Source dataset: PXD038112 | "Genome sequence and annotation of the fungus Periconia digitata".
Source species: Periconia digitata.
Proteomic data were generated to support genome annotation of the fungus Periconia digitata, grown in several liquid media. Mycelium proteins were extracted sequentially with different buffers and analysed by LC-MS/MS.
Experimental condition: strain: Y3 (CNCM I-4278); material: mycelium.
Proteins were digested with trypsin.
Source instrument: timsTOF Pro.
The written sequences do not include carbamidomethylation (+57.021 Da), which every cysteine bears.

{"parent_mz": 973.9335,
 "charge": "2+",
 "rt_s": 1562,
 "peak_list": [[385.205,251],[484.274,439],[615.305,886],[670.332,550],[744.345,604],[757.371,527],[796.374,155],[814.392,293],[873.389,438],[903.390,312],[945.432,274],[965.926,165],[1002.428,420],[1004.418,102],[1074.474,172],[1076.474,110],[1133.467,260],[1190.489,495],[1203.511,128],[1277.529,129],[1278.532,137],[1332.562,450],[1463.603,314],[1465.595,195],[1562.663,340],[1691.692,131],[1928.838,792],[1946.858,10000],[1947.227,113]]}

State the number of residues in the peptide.
It contains 18 residues.

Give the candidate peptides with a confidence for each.
- AALEVGESGMEEEPDVER, 0.99

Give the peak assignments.
- prec, 1946.858
- y5, 615.305
- y6, 744.345
- b7, 670.332
- b8, 757.371
- y10, 1190.489
- b13, 1332.562
- b5, 484.274
- y7, 873.389
- y8, 1002.428
- y14, 1562.663
- y13, 1463.603
- b9, 814.392
- b10, 945.432
- y9, 1133.467
- b4, 385.205
- b11, 1074.474
- b9-H2O, 796.374
- y11 13C, 1278.532
- y15, 1691.692
- y11, 1277.529
- b12, 1203.511

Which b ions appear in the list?
b4, b5, b7, b8, b9, b10, b11, b12 and b13.

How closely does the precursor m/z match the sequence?
The m/z calculates to 973.9360, so the error is -2.6 ppm.

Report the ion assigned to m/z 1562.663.
The ion y14 accounts for m/z 1562.663: the last 14 residues (VGESGMEEEPDVER), charge 1+.

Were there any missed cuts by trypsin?
The peptide contains none.